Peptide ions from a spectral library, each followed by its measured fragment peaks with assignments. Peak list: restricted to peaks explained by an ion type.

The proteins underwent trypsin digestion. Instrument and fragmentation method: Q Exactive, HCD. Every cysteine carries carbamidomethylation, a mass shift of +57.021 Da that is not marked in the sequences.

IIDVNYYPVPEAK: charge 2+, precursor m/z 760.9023
444.246 <1000> y4
640.367 <564> y6
199.181 <558> a2
342.203 <449> b3
803.431 <282> y7
227.176 <209> b2
1294.628 <206> y11
1080.540 <186> y9
218.150 <183> y2
329.145 <118> int DVN
492.208 <109> int DVNY
966.500 <106> y8
298.141 <101> int PEA
187.108 <96> int DV-CO
441.176 <73> int NYY
227.103 <65> int PE
413.277 <62> a4
215.103 <58> int DV
426.236 <58> y4-H2O
278.113 <52> int NY
136.076 <49> imm Y
250.119 <43> int NY-CO
494.264 <38> int PVPEA
214.119 <37> int VN
147.113 <33> y1
377.183 <32> int VNY
423.223 <31> int PVPE
229.118 <30> int ID
327.133 <29> int YY
718.378 <28> b6
129.103 <27> y1-H2O
261.123 <27> int YP
169.134 <27> int PV-CO
441.273 <27> b4
200.139 <26> y2-H2O
329.182 <25> y3-H2O
197.129 <25> int PV
442.231 <22> int IDVN
347.194 <21> y3
Confidence: 99%